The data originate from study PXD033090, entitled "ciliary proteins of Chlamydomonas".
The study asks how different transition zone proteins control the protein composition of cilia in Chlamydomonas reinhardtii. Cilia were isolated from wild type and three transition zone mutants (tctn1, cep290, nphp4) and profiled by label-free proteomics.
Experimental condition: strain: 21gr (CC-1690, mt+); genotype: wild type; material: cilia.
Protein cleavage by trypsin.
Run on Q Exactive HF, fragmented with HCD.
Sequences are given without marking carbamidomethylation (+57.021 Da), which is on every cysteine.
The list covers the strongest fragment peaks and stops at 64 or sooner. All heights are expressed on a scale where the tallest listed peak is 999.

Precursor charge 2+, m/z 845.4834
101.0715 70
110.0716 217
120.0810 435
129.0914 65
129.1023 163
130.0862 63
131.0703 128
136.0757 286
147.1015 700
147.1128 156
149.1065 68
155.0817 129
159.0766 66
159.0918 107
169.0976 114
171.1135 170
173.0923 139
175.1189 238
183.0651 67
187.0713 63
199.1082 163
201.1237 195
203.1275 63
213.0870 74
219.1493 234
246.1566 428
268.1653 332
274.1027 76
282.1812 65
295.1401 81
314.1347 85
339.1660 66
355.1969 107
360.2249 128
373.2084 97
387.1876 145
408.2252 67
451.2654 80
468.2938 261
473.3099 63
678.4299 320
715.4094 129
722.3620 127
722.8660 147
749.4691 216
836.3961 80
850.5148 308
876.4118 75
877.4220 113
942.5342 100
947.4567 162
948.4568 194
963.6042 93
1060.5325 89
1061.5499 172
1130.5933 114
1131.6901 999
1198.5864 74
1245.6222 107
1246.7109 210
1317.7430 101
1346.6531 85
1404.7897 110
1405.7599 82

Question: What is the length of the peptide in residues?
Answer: 17 residues in total.

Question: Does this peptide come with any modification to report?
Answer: No reportable modification.

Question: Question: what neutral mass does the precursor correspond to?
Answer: First m/z − 1.00728, then × 2: 1688.952 Da.

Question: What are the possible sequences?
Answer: ATLSADPALTAPLPPVR
P(correct): 99%
Alternatives: -

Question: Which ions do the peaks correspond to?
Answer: {"b2-H2O": 155.0817, "b2": 173.0923, "y1": 175.1189, "b3-H2O": 268.1653, "internal SAD": 274.1027, "internal PAL": 282.1812, "b4-H2O": 355.1969, "b4": 373.2084, "internal LSAD": 387.1876, "y4-NH3": 451.2654, "y4": 468.2938, "y6": 678.4299, "y7": 749.4691, "y8": 850.5148, "y9": 963.6042, "y11": 1131.6901, "y12": 1246.7109, "y13": 1317.7430, "y14": 1404.7897}